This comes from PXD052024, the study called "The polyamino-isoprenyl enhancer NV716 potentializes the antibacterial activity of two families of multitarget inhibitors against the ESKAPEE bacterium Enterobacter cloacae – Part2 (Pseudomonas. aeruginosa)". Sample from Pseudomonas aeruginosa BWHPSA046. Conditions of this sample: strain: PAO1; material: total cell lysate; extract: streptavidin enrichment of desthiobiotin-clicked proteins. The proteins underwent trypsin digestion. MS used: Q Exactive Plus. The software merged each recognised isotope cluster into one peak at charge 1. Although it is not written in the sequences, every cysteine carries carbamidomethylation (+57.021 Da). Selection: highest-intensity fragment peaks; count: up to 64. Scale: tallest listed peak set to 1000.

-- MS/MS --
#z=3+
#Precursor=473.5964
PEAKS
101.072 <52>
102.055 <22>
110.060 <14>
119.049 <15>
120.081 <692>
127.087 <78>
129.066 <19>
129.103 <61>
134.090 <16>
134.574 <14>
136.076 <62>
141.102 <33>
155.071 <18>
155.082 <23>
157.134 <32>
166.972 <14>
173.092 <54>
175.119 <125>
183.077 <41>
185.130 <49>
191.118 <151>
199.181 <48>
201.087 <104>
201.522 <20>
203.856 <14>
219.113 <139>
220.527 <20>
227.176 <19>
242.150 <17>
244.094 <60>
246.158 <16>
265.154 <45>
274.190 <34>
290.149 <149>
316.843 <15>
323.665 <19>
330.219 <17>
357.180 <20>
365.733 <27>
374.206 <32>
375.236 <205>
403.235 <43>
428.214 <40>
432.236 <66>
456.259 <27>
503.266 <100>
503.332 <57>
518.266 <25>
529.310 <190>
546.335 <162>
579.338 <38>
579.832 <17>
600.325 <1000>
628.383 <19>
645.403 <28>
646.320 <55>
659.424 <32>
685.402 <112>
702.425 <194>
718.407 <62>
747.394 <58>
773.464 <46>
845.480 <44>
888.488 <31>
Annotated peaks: y1+ 175.119, y2+ 274.190, y3+ 375.236, y4+ 546.335, y5+ 645.403, y6+ 702.425, y7+ 773.464, y8+ 888.488, b2+ 219.113, b3+ 290.149, b4+ 403.235, b6+ 646.320, y4-NH3+ 529.310, y4-NH3++ 265.154, y5-NH3+ 628.383, y6-NH3+ 685.402, a2+ 191.118, internal AG 129.066, internal AL-CO 157.134, internal AL 185.130, internal LQ 242.150, internal QD 244.094, internal ALQD 428.214, imm. Q 101.072, imm. F 120.081
Peptide call: FAALQDAGVK[+43.0058]TVR (90%)
Mods: carbamylation on K10 | Calculated mass: 1417.7678 Da | Cleavages seen: 11 of 12 | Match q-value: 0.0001 | Source protein: Succinate--CoA ligase [ADP-forming] subunit alpha (sucD, Q51567) | Order not fixed by the main ion series: F1-A2